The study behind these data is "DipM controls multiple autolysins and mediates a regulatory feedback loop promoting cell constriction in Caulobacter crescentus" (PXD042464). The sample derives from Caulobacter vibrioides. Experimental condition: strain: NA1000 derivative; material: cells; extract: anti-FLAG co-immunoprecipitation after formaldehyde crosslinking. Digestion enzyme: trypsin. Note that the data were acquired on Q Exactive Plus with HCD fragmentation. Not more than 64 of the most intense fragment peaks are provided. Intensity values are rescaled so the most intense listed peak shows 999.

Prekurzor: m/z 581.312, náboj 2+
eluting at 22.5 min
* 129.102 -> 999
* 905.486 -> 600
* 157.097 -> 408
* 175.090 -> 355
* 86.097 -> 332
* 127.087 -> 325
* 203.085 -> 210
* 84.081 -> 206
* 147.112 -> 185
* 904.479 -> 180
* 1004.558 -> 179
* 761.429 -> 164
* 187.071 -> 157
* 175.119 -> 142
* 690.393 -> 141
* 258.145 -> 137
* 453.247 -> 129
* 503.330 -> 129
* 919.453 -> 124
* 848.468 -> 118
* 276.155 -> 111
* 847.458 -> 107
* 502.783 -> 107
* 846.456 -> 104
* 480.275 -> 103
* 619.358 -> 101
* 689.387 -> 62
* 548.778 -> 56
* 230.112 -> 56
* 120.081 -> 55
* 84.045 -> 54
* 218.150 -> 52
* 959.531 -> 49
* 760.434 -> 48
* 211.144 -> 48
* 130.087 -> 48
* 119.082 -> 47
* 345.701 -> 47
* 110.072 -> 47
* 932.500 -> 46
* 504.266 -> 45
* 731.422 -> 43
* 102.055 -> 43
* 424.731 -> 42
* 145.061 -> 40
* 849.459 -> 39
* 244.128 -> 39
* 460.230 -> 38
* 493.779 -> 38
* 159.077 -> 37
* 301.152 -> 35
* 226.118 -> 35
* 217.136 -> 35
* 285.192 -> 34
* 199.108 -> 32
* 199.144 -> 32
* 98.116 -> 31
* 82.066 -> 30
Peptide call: AMLDKVVEEK - firm
Modifications: none
Chemical formula: C50H88N12O17S
Theoretical neutral mass: 1160.6111 Da
Backbone bonds with an ion: 6 of 9
Measured neutral mass: 1160.609 Da
Marked peaks: 147.112 -> y1; 276.155 -> y2; 504.266 -> y4; 731.422 -> y6; 846.456 -> y7; 959.531 -> y8; 480.275 -> y8++; 203.085 -> b2; 129.102 -> y1-H2O; 130.087 -> y1-NH3; 258.145 -> y2-H2O; 175.090 -> a2; 84.045 -> immonium E-H2O; 84.081 -> immonium K-NH3; 86.097 -> immonium L/I; 102.055 -> immonium E; 847.458 -> y7 isotope